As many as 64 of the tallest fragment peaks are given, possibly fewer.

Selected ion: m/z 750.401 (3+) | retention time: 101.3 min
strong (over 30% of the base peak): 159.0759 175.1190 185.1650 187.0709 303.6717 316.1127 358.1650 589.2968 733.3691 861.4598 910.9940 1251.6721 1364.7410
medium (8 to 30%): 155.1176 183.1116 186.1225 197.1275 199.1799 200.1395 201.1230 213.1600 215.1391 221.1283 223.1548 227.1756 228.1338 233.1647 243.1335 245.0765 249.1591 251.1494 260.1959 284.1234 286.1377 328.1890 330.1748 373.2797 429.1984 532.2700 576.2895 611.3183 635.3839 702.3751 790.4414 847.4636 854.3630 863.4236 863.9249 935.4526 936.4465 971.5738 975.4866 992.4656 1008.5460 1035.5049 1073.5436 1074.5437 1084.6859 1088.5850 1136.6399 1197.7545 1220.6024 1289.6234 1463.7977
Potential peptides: {"ADELVGSNVIDKNMYNLLLK": "almost certain, 99%"}
Modified residues: none; Elemental formula: C99H165N25O32S; Calculated monoisotopic mass: 2248.1773 Da; Share of listed intensity explained: 36%; Bond coverage: 10 of 19; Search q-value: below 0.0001; Taxon: Streptococcus mutans; Precursor neutral mass: 2248.181 Da; Residues whose order the peaks leave open: A1-D2, G6-V9, N13-L17, L19-K20
Peaks accounted for:
- 159.0759: a2
- 187.0709: b2
- 260.1959: y2
- 316.1127: b3
- 373.2797: y3
- 429.1984: b4
- 861.4598: y15^2+
- 910.9940: y16^2+
- 1008.5460: y8
- 1136.6399: y9
- 1251.6721: y10
- 1364.7410: y11

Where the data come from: Organism(s): Streptococcus mutans serotype C. Sample conditions: material: cytoplasmic membrane; medium: Terleckyj defined medium; genotype: wild type. Digestion: trypsin. Instrument = Q Exactive HF.